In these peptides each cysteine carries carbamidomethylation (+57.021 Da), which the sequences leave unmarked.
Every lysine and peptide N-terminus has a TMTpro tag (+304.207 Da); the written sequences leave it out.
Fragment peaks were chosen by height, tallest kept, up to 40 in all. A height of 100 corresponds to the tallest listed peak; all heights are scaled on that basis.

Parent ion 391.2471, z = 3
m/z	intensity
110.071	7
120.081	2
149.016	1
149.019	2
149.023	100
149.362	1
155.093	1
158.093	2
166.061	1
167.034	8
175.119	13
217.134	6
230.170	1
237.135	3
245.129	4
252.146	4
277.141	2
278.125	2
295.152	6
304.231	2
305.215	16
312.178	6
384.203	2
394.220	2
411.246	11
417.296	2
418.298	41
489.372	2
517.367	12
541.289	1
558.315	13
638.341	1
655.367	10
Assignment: LVPFVHR
Probability correct: 0.99
Modifications: only the fixed ones; Elemental formula: C50[13C]7H91N13[15N]2O11; Monoisotopic mass: 1170.7198 Da; Explained intensity: 56%; From protein: FHF complex subunit HOOK-interacting protein 1B (Fhip1b, Q3U2I3); Location: 216-222; Species: Mus musculus; Precursor neutral mass: 1170.719 Da
Ions assigned: 418.30 b1, 305.22 cleaved tag, 558.32 y4, 175.12 y1, 517.37 b2, 411.25 y3, 655.37 y5, 110.07 Imm-H, 295.15 y2-NH3, 217.13 internal-PF-CO, 312.18 y2, 245.13 internal-PF, 237.14 internal-VH, 489.37 a2, 394.22 y3-NH3, 158.09 y1-NH3, 120.08 Imm-F, 384.20 internal-FVH, 541.29 y4-NH3, 638.34 y5-NH3

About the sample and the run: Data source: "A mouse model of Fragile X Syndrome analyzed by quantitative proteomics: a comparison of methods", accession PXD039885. The sample was sourced from Mus musculus. The sample: material: cerebellum; tmt mix: wild type and Fmr1 knockout. Proteolysis was carried out with trypsin. Which instrument and fragmentation? Orbitrap Eclipse and HCD.